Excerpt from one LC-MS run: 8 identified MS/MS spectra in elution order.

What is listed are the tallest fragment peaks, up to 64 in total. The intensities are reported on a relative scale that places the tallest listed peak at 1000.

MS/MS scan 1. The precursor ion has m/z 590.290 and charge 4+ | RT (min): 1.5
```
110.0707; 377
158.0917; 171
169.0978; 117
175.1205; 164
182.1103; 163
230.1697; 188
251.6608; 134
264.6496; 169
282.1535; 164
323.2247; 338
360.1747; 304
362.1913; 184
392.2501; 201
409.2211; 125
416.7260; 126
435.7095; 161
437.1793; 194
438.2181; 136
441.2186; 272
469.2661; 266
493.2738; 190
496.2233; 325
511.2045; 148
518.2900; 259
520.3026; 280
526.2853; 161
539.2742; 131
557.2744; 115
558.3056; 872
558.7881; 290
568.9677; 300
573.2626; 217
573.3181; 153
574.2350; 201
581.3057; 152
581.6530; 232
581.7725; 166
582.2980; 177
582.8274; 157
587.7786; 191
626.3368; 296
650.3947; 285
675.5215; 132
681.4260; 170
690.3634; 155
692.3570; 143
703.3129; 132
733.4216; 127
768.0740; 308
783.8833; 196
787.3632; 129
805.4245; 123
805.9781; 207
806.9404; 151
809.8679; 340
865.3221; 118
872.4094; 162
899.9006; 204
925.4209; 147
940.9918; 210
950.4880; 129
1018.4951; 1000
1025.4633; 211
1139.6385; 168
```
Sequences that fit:
- [TMTpro]-SQPSQPSDHHETPPAAPDR 90%
Matched peaks:
175.1205: y1
626.3368: y6
362.1913: y7 2+
392.2501: b1
520.3026: b2
158.0917: y1-NH3
441.2186: y4-NH3
809.8679: b12-NH3 2+
110.0707: imm. H

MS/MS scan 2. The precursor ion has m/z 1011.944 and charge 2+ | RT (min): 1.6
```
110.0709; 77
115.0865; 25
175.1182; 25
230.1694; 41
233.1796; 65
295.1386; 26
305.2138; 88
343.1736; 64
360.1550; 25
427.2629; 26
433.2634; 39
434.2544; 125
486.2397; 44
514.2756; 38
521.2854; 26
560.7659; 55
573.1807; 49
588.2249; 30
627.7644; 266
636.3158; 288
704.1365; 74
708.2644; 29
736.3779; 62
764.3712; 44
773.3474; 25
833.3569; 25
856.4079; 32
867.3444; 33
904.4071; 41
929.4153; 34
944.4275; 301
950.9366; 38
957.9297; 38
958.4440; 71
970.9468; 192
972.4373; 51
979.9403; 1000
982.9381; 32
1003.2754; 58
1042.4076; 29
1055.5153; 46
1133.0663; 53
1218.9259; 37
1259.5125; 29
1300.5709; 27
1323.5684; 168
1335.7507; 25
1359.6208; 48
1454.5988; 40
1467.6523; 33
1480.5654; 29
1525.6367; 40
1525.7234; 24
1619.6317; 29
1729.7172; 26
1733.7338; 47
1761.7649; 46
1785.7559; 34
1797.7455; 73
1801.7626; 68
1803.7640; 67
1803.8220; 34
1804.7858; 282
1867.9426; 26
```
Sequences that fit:
- [TMTpro]-ESDQGAYTC[Carbamidomethyl]EAM[Oxidation]NAR 90%
Matched peaks:
175.1182: y1
867.3444: y7
1259.5125: y11
434.2544: b1
521.2854: b2
636.3158: b3
764.3712: b4
343.1736: y3-NH3
514.2756: y5-CH4SO
1323.5684: y12-CH4SO
1525.6367: y14-CH4SO
736.3779: a4
979.9403: precursor-CH4SO 2+
305.2138: cleaved tag

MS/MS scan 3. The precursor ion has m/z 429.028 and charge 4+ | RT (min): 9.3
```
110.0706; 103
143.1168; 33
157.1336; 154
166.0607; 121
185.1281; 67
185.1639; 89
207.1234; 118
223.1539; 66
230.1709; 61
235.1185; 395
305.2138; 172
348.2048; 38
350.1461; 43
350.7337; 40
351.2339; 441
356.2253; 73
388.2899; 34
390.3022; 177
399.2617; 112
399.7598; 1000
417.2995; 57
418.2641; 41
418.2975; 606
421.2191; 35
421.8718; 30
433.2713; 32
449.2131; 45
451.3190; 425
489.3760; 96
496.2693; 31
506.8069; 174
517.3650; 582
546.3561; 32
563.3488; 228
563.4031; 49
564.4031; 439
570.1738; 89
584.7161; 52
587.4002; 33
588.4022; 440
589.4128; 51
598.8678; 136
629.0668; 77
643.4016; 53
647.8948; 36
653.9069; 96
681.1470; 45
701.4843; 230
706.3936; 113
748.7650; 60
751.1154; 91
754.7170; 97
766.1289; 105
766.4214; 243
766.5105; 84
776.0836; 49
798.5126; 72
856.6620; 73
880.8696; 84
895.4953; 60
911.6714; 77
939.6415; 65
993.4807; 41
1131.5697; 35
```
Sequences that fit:
- [TMTpro]-LVAIVDPHIK[TMTpro] 99%
Matched peaks:
451.3190: y1
564.4031: y2
351.2339: y3 2+
798.5126: y4
399.7598: y4 2+
506.8069: y6 2+
563.3488: y7 2+
598.8678: y8 2+
418.2975: b1
517.3650: b2
588.4022: b3
701.4843: b4
390.3022: a1
157.1336: int. AI-CO
185.1281: int. AI
207.1234: int. PH-CO
235.1185: int. PH
348.2048: int. PHI
350.1461: int. DPH
449.2131: int. VDPH
110.0706: imm. H
305.2138: cleaved tag

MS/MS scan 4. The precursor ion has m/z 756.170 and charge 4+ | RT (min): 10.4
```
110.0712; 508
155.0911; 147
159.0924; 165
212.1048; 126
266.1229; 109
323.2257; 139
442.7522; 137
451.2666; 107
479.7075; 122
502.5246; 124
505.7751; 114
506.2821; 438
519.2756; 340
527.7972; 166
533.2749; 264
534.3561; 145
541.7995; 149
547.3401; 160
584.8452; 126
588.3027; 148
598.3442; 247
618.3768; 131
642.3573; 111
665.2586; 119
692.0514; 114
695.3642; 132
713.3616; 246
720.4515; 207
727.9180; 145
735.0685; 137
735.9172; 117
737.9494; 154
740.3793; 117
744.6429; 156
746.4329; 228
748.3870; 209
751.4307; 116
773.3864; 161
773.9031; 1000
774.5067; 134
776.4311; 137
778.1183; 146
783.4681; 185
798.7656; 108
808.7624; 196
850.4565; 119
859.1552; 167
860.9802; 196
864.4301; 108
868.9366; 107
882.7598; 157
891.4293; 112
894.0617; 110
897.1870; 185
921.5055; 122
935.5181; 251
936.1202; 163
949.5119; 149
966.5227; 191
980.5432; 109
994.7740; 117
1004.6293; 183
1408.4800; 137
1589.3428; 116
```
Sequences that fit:
- [TMTpro]-LEAQHQALVTLWHQLHVDM[Oxidation]K[TMTpro] 90%
Matched peaks:
598.3442: y2
949.5119: y5
547.3401: b2
618.3768: b3
746.4329: b4
506.2821: b6 2+
541.7995: b7 2+
980.5432: b14 2+
808.7624: b18 3+
534.3561: y2-CH4SO
695.3642: y3-H2O
748.3870: y9-H2O 2+
110.0712: imm. H
159.0924: imm. W

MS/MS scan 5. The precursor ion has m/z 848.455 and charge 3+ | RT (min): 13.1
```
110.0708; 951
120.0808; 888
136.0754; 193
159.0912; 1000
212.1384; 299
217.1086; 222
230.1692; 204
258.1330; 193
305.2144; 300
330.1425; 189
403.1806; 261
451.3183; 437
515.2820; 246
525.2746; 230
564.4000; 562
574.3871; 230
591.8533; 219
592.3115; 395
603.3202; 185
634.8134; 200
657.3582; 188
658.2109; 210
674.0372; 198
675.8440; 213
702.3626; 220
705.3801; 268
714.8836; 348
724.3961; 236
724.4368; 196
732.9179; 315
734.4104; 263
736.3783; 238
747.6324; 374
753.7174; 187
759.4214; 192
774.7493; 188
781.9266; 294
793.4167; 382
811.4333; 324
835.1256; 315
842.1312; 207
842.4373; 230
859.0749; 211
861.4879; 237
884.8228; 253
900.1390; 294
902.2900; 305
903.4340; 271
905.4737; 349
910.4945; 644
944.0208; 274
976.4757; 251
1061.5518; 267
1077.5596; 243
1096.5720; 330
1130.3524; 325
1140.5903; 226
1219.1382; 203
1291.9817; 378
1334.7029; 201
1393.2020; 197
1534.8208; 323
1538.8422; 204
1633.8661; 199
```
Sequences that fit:
- [TMTpro]-GQSFSVWILC[Carbamidomethyl]EAHC[Carbamidomethyl]LK[TMTpro] 90%
Matched peaks:
451.3183: y1
564.4000: y2
724.4368: y3
861.4879: y4
1334.7029: y8
1633.8661: y10
724.3961: b4
811.4333: b5
910.4945: b6
1096.5720: b7
793.4167: b5-H2O
842.4373: precursor-H2O 3+
110.0708: imm. H
120.0808: imm. F
159.0912: imm. W
305.2144: cleaved tag

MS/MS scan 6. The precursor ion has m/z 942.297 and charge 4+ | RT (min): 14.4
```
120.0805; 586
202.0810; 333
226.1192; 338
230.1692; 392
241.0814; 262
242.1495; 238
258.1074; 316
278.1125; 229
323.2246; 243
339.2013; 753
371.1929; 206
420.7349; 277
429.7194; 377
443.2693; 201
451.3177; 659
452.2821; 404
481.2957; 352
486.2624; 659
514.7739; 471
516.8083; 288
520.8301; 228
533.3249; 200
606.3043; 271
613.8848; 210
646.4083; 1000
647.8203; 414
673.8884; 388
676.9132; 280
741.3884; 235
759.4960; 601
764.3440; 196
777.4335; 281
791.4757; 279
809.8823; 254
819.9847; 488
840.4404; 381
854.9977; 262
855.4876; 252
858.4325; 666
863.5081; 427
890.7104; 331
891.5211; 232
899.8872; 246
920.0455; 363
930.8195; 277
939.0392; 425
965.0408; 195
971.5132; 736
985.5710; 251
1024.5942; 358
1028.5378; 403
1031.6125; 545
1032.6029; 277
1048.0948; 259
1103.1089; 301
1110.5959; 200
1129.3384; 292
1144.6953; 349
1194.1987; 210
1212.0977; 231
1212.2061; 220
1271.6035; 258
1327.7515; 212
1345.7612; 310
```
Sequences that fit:
- [TMTpro]-EVILSGGAINSPQLLMLSGIGNADDLK[TMTpro]K[TMTpro] 90%
Matched peaks:
451.3177: y1
613.8848: y5 2+
791.4757: y9 2+
819.9847: y10 2+
863.5081: y11 2+
920.0455: y12 2+
985.5710: y13 2+
533.3249: b2
646.4083: b3
759.4960: b4
1031.6125: b8
1144.6953: b9
1345.7612: b11
854.9977: y11-NH3 2+
1327.7515: b11-H2O
202.0810: int. SGG
242.1495: int. GAI
339.2013: int. PQL

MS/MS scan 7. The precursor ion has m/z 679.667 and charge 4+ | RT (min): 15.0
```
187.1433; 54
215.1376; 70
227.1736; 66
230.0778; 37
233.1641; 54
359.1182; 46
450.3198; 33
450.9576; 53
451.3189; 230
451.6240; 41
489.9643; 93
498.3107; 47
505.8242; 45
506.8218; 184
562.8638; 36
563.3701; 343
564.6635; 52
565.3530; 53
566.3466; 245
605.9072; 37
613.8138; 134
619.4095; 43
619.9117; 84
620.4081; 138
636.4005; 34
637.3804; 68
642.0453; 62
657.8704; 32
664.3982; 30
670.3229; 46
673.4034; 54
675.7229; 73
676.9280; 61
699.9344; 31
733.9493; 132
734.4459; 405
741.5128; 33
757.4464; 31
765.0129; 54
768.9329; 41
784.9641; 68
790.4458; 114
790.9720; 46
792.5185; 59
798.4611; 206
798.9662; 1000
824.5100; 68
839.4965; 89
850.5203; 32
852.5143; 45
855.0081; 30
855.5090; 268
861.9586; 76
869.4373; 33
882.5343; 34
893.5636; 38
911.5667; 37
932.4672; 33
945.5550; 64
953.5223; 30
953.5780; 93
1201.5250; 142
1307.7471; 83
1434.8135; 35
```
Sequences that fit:
- [TMTpro]-K[TMTpro]FQILNDEIITILDK[TMTpro] 99%
Matched peaks:
451.3189: y1
566.3466: y2
792.5185: y4
893.5636: y5
852.5143: y12 2+
506.8218: b3 2+
563.3701: b4 2+
619.9117: b5 2+
676.9280: b6 2+
734.4459: b7 2+
798.9662: b8 2+
855.5090: b9 2+
673.4034: y9-H2O 2+
498.3107: b3-NH3 2+
790.4458: b8-NH3 2+
953.5780: b11-H2O 2+
187.1433: int. IT-CO
215.1376: int. IT
227.1736: int. IL
230.0778: int. ND
359.1182: int. NDE

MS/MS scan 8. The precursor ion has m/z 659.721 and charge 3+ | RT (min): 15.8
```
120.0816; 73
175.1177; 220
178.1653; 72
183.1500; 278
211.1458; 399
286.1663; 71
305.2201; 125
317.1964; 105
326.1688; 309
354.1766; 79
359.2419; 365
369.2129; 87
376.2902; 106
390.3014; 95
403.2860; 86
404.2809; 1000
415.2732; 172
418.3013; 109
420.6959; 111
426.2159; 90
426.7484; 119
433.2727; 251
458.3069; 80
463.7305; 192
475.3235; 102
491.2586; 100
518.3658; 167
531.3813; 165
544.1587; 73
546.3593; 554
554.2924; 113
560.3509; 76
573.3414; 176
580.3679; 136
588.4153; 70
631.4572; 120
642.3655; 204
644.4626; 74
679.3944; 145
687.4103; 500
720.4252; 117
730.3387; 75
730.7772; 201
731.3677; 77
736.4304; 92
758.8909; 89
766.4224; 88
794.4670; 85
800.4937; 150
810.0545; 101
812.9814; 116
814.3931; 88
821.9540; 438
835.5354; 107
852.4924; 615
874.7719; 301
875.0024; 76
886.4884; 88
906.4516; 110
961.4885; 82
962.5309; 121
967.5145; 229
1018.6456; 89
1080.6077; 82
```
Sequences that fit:
- [TMTpro]-VPWIPLDPLAPDLAR 99%
Matched peaks:
175.1177: y1
359.2419: y3
286.1663: y5 2+
852.4924: y8
426.7484: y8 2+
967.5145: y9
1080.6077: y10
404.2809: b1
687.4103: b3
800.4937: b4
554.2924: y5-NH3
369.2129: y7-H2O 2+
376.2902: a1
326.1688: int. PLD

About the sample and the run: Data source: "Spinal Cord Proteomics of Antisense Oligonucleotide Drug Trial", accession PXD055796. Organism of origin: Homo sapiens. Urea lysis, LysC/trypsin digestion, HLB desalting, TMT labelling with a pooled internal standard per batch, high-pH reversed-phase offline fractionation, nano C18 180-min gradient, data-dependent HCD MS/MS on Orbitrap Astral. Sample details: run type: fraction series; material: spinal cord tissue; extract: high-pH reversed-phase peptide fraction; fraction: 25. The protease here was trypsin. The peptide ions were fragmented by HCD; the mass spectrometer was Orbitrap Astral.